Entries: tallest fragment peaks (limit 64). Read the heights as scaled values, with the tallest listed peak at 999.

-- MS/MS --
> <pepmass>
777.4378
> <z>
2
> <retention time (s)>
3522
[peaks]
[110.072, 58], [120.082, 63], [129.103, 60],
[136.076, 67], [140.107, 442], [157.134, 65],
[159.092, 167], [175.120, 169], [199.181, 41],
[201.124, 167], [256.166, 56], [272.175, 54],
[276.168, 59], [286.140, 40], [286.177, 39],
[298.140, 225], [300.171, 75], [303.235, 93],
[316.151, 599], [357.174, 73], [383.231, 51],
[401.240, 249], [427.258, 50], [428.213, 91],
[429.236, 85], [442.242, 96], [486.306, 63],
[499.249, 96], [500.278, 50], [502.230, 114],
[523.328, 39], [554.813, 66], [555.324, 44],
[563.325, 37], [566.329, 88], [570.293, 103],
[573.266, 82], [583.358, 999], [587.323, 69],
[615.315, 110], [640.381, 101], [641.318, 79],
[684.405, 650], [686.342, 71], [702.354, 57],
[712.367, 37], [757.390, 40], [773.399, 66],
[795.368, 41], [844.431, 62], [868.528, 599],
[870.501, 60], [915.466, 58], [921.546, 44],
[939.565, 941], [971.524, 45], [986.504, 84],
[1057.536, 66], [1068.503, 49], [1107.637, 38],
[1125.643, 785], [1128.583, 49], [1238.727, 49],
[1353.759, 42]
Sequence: LSDIWAK[Propionyl]TPPITR (confidence 0.90)
Elemental formula: C72H116N18O20
Monoisotopic mass: 1552.8613 Da
Mass error: -0.2 ppm
Explained intensity: 72%
Bond coverage: 10 of 12
From protein: 7-dehydrocholesterol reductase (DHCR7, Q9UBM7)
Organism: Homo sapiens
Neutral mass: 1552.861 Da
Order not shown by the fragments: L1-S2, P10-I11
Labelled peaks: 159.09: imm. W; 175.12: y1; 201.12: b2; 256.17: AK[Propionyl] internal; 272.18: IW-CO internal; 276.17: y2; 286.18: K[Propionyl]T internal; 298.14: b3-H2O; 300.17: IW internal; 316.15: b3; 383.23: K[Propionyl]TP internal; 401.24: a4; 429.24: b4; 486.31: y4; 502.23: SDIW internal; 554.81: y9-NH3²⁺; 563.33: y9²⁺; 566.33: y5-NH3; 583.36: y5; 587.32: a5; 615.32: b5; 684.41: y6; 868.53: y7; 921.55: y8-H2O; 939.57: y8; 971.52: b8; 1107.64: y9-H2O; 1125.64: y9; 1238.73: y10; 1353.76: y11

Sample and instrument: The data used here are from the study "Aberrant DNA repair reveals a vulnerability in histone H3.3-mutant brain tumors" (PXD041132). Sample: Homo sapiens. Sample details: strain: U2OS; material: cells (histone gel bands from total extract). Digestion was done with trypsin. Data were collected with HCD fragmentation on Q Exactive HF.